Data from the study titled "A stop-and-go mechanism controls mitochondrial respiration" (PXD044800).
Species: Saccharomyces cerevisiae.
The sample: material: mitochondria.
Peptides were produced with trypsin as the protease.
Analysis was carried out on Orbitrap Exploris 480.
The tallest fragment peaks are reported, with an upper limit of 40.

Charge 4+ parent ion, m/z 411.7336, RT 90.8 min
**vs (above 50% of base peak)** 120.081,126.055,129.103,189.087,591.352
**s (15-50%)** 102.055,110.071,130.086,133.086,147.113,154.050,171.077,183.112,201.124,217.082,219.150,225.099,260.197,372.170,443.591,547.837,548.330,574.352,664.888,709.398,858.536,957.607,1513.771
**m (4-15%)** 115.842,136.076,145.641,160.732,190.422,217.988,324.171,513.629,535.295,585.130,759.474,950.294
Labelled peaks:
147.113: y1
260.197: y2
574.352: y5
759.474: y6
858.536: y7
957.607: y8
547.837: y9²⁺
591.352: y10²⁺
664.888: y11²⁺
443.591: y11³⁺
217.082: b2
129.103: y1-H2O
130.086: y1-NH3
189.087: a2
183.112: int SI-H2O
201.124: int SI
225.099: int SH
102.055: immonium E
110.071: immonium H
120.081: immonium F
ID: SEVFSHVVK[+57.0215]SINIK (90%)
Modifications: carbamidomethylation on K9
Chemical formula: C74H122N20O22
Theoretical neutral mass: 1642.9043 Da
Backbone bonds with an ion: 10 of 13